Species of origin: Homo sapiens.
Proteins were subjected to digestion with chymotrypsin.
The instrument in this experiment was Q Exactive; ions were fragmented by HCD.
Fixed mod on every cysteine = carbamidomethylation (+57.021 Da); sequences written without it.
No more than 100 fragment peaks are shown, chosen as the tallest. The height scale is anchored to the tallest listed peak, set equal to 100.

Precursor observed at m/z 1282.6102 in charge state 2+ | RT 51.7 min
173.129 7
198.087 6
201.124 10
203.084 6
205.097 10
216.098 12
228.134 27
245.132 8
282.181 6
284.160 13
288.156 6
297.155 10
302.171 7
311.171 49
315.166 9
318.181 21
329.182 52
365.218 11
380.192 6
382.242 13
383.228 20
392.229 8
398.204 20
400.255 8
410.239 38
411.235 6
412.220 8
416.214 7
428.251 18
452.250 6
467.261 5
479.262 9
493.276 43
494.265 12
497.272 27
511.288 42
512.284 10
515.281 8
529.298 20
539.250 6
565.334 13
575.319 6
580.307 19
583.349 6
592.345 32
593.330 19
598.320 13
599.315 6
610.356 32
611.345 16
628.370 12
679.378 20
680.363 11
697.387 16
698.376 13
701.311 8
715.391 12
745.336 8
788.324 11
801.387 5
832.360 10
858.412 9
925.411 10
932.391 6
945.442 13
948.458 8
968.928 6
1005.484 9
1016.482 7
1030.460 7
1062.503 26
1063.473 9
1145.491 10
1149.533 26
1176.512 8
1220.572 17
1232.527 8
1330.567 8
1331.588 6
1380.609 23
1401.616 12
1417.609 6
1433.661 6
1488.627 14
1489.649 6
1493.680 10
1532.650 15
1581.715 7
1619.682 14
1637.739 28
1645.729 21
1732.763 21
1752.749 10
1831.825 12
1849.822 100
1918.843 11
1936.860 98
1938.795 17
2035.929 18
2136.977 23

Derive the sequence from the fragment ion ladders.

Precursor m/z 1282.6102, charge 2+, neutral mass 2563.206 Da.

y ions, from the C-terminus, starting at water plus a proton (19.018):
y1 205.097: +186.079 = W
y2 318.181: +113.084 = L/I
y 948.458: +630.277 = a gap that this step does not resolve
y 1005.484: +57.026 = G
y 1062.503: +57.019 = G
y 1149.533: +87.030 = S
y 1220.572: +71.039 = A
y 1380.609: +160.037 = C(+57.02)
y 1493.680: +113.071 = L/I
y 1637.739: +144.059 = a gap that fits G + S (order open)
y 1752.749: +115.010 = D
y 1849.822: +97.073 = P
y 1936.860: +87.038 = S
y 2035.929: +99.069 = V
y 2136.977: +101.048 = T
Step from the final y ion to the whole peptide (MH+): 427.24 = a gap that this step does not resolve

From a start of one proton (1.007), the b ions read from the N-terminal end:
b2 228.134: +227.127 = a gap that fits A + R, or L/I + N, or Q + V (order open)
b3 329.182: +101.048 = T
b4 428.251: +99.069 = V
b5 529.298: +101.047 = T
b6 628.370: +99.072 = V
b7 715.391: +87.021 = S

The steps fix <gap 227.127>TVTVSPD<gap 144.059>LCASGG<gap 630.277>LW, where a mass stands for residues that they leave open. L stands for leucine or isoleucine, which have the same mass.

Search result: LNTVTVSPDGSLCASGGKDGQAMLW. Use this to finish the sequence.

LN accounts for the 227.127 gap (calc. 227.127).
GS accounts for the 144.059 gap (calc. 144.053).
KDGQAM accounts for the 630.277 gap (calc. 630.280).
Its calculated mass is 2563.205 Da, and the precursor gives 2563.206.

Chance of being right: 99%
Annotation:
y1 205.097
y2 318.181
y8 948.458
y9 1005.484
y10 1062.503
y11 1149.533
y12 1220.572
y13 1380.609
y14 1493.680
y16 1637.739
y17 1752.749
y18 1849.822
y18²⁺ 925.411
y19 1936.860
y19²⁺ 968.928
y20 2035.929
y21 2136.977
b2 228.134
b3 329.182
b4 428.251
b5 529.298
b6 628.370
b7 715.391
y18-H2O 1831.825
y19-H2O 1918.843
b3-H2O 311.171
b4-H2O 410.239
b5-H2O 511.288
b6-H2O 610.356
b6-NH3 611.345
b7-H2O 697.387
b7-NH3 698.376
a4 400.255
int(TV-CO) 173.129
int(NT-H2O) 198.087
int(TV) 201.124
int(AM) 203.084
int(NT) 216.098
int(ML) 245.132
int(VSP) 284.160
int(TVS) 288.156
int(NTV-H2O) 297.155
int(TVT) 302.171
int(NTV) 315.166
int(NTVT) 416.214